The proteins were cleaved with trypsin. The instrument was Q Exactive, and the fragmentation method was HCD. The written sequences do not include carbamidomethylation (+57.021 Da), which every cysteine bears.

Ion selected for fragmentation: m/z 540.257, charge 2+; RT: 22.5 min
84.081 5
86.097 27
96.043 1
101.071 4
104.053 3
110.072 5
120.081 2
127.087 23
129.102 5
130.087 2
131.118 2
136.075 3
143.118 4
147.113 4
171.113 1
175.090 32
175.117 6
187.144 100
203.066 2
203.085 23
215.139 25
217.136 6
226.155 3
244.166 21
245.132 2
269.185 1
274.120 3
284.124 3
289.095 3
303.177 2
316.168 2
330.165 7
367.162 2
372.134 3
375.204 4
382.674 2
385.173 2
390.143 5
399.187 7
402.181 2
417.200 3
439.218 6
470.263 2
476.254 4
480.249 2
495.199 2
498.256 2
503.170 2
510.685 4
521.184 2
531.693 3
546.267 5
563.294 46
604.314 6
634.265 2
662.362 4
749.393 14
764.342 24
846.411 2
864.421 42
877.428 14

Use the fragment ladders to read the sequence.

The neutral mass of the precursor (m/z 540.257, 2+) is 1078.499 Da.

The y-ion series, read from the C-terminus, with a start of 19.018 (water plus a proton):
y1 147.113: +128.095 = K
y2 244.166: +97.053 = P
y3 375.204: +131.038 = M
y4 476.254: +101.050 = T
y5 604.314: +128.060 = Q
y6 764.342: +160.028 = C(+57.02)
y7 877.428: +113.086 = L/I
Delta (MH+ - last y): 202.08 = a gap, perhaps A + M, or D + S, or T + T

b ladder as read from the N-terminus, with a proton (1.007) as the base:
b2 203.085: +202.078 = a gap, perhaps A + M, or D + S, or T + T
b3 316.168: +113.083 = L/I

What the steps support is [202.078]LCQTMPK; they leave the rest open. Leu and Ile weigh the same, so both are written L.

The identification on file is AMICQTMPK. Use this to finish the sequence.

202.078 = AM (calculated 202.078)
Calculated mass 1078.497 Da; observed 1078.499 Da.

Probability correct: 0.99
Fragment matches: imm. K-NH3 84.08, imm. L/I 86.10, imm. Q 101.07, imm. M 104.05, y1-H2O 129.10, y1-NH3 130.09, y1 147.11, a2 175.09, b2 203.09, y2-H2O 226.16, y2 244.17, b3 316.17, int CQT-H2O 372.13, y3 375.20, y6^2+ 382.67, int CQT 390.14, int ICQ 402.18, y7^2+ 439.22, y4 476.25, int CQTM 521.18, y5 604.31, y6 764.34, y7 877.43
Probably mixed in: TIDSVPYQR [z=2] - y1 175.12, b2 215.14, y2 303.18, b3 330.17, b4 417.20, y4 563.29, y5 662.36, y6 749.39, y7 864.42